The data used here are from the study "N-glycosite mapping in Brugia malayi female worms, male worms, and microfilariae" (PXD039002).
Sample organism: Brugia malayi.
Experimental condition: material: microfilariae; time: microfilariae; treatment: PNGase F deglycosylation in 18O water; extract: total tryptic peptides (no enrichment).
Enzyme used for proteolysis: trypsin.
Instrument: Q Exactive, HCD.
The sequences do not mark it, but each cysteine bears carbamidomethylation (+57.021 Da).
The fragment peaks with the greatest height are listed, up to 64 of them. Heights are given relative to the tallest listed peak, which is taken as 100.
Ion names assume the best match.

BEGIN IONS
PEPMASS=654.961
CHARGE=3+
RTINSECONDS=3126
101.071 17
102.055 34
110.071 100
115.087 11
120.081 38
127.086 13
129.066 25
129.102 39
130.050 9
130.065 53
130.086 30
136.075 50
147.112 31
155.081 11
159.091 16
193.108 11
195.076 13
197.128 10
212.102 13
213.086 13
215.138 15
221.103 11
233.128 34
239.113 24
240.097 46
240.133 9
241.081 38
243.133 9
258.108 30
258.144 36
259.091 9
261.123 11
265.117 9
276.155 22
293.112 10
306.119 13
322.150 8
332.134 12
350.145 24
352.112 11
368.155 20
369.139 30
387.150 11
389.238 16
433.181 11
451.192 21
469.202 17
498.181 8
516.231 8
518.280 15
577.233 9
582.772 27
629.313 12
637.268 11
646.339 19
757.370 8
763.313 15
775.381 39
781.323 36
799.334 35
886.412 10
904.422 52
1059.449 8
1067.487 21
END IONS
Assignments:
* 147.112 = y1 +K
* 276.155 = y2 +E
* 389.238 = y3 +I
* 518.280 = y4 +E
* 646.339 = y5 +Q
* 775.381 = y6 +E
* 904.422 = y7 +E
* 1067.487 = y8 +Y
* 582.772 = y9(2+) +P
* 368.155 = b3 +ETH
* 469.202 = b4 +T
* 799.334 = b7 +WSG
* 1059.449 = b9 +PY
* 129.102 = y1-18
* 130.086 = y1-17
* 258.144 = y2-18
* 629.313 = y5-17
* 757.370 = y6-18
* 886.412 = y7-18
* 213.086 = b2-18
* 350.145 = b3-18
* 451.192 = b4-18
* 637.268 = b5-18
* 781.323 = b7-18
* 102.055 = a1
* 127.086 = int GP-28
* 155.081 = int GP
* 215.138 = int EI-28
* 221.103 = int TH-18
* 233.128 = int PY-28
* 239.113 = int TH
* 240.097 = int EQ-18
* 241.081 = int EE-18
* 243.133 = int EI
* 258.108 = int EQ
* 259.091 = int EE
* 261.123 = int PY
* 265.117 = int YE-28
* 293.112 = int YE
* 369.139 = int EEQ-18
* 387.150 = int EEQ
* 101.071 = imm(Q)
* 110.071 = imm(H)
* 136.075 = imm(Y)
* 159.091 = imm(W)
Candidate sequences:
#1 ETHTWSGPYEEQEIEK | confident
Mods: none
Monoisotopic mass: 1961.8643 Da
Observed mass: 1961.861 Da
Order not fixed by the main ion series: E1-H3, W5-G7